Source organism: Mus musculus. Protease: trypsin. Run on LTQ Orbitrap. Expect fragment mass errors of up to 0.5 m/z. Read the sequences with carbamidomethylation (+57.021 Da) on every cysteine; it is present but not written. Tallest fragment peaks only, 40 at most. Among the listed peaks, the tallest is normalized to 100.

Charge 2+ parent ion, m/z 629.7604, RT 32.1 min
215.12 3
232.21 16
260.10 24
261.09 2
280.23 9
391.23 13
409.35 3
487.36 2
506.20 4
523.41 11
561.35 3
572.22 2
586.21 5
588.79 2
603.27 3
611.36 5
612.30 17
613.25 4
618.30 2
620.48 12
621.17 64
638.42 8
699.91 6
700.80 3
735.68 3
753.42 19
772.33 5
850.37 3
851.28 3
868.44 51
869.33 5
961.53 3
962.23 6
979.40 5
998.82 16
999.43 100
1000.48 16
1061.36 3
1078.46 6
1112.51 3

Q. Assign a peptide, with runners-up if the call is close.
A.
- CVMDDDNEVR[Label:13C(6)]: 0.99

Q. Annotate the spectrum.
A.
232.21 a2
260.10 b2
280.23 y2
391.23 b3
409.35 y3
506.20 b4
523.41 y4
603.27 b5-H2O
638.42 y5
753.42 y6
850.37 b7
868.44 y7
869.33 y7 isotope
979.40 b8
999.43 y8
1000.48 y8 isotope
1061.36 b9-NH3
1078.46 b9